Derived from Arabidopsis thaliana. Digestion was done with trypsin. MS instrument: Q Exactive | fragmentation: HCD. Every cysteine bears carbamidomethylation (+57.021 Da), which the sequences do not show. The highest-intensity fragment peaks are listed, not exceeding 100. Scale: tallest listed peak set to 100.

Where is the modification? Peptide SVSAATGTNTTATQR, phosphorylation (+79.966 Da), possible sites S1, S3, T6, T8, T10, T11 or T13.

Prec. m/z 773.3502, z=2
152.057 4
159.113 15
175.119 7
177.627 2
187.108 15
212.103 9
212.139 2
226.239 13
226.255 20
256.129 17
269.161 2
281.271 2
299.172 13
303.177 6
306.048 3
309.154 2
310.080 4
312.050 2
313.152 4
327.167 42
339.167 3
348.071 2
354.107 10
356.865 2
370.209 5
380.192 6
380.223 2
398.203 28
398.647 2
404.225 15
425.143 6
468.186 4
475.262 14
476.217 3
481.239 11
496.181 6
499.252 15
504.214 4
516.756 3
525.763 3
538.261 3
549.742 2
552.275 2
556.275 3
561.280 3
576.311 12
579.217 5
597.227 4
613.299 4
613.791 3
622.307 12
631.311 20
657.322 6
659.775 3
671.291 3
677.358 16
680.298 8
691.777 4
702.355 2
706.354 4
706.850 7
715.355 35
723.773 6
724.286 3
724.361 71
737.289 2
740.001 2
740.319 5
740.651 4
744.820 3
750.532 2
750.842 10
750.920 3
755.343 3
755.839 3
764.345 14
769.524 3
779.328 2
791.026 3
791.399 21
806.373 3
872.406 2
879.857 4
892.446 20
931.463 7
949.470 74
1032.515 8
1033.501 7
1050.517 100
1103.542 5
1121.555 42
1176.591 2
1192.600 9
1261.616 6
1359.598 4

site: S3 | peptide: SVS(ph)AATGTNTTATQR. b2+ at 187.108, y13++ at 680.298 and y13+ at 1359.598: consistent with S3, not with S1. The ion evidence from b3+ at 354.107, y10+ at 1050.517 and y11+ at 1121.555 matches a modified S3 and not a modification on T6. S3 fits y9+ at 949.470, y10+ at 1050.517 and y11+ at 1121.555; the alternative, T8, fails to.

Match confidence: 0.99
Fragment annotation: [(159.113, "a2+"), (175.119, "y1+"), (187.108, "b2+"), (256.129, "b3-H3PO4+"), (303.177, "y2+"), (310.080, "S(ph)AA internal"), (327.167, "b4-H3PO4+"), (354.107, "b3+"), (398.203, "b5-H3PO4+"), (404.225, "y3+"), (425.143, "b4+"), (468.186, "a5+"), (475.262, "y4+"), (496.181, "b5+"), (499.252, "b6-H3PO4+"), (516.756, "y10-H2O++"), (525.763, "y10++"), (552.275, "y11-H2O++"), (556.275, "b7-H3PO4+"), (561.280, "y11++"), (576.311, "y5+"), (579.217, "b6-H2O+"), (597.227, "b6+"), (631.311, "y13-H3PO4++"), (657.322, "b8-H3PO4+"), (671.291, "y13-H2O++"), (677.358, "y6+"), (680.298, "y13++"), (724.361, "prec-H3PO4++"), (737.289, "b8-H2O+"), (764.345, "prec-H2O++"), (791.399, "y7+"), (872.406, "b10-H3PO4+"), (892.446, "y8+"), (931.463, "y9-H2O+"), (949.470, "y9+"), (1032.515, "y10-H2O+"), (1050.517, "y10+"), (1103.542, "y11-H2O+"), (1121.555, "y11+"), (1192.600, "y12+"), (1261.616, "y13-H3PO4+"), (1359.598, "y13+")]